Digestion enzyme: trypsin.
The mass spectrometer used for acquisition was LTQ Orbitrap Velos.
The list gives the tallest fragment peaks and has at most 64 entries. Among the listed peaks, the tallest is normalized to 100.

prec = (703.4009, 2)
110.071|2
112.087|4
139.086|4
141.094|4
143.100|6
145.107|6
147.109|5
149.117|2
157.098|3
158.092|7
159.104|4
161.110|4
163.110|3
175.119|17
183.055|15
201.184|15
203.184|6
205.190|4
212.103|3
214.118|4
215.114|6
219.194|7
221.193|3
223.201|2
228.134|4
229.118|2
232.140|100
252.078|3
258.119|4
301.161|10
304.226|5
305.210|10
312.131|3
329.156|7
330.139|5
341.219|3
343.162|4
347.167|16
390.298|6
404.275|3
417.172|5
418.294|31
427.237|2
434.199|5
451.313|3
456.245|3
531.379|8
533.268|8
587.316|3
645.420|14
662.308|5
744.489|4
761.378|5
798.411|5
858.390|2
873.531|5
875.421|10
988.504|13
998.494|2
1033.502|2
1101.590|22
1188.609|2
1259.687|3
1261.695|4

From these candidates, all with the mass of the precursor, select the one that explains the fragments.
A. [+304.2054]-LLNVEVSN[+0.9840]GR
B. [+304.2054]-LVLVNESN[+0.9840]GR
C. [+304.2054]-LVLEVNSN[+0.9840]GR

A: [+304.2054]-LLNVEVSN[+0.9840]GR. Ion types: b and y; matched: 14 for A, 6 for B and 6 for C.

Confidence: 99%
Ions assigned: 112.087 [imm(R-17)] | 158.092 [y(1)-17] | 175.119 [y(1)] | 214.118 [int(NV)] | 215.114 [y(2)-17] | 228.134 [int(LN)] | 229.118 [int(VE)] | 232.140 [y(2)] | 305.210 [tag ion] | 329.156 [y(3)-18] | 330.139 [y(3)-17] | 343.162 [int(NVE)] | 347.167 [y(3)] | 390.298 [a(1)] | 417.172 [y(4)-17] | 418.294 [b(1)] | 434.199 [y(4)] | 456.245 [int(LNVE)] | 531.379 [b(2)] | 533.268 [y(5)] | 645.420 [b(3)] | 662.308 [y(6)] | 744.489 [b(4)] | 761.378 [y(7)] | 858.390 [y(8)-17] | 873.531 [b(5)] | 875.421 [y(8)] | 988.504 [y(9)]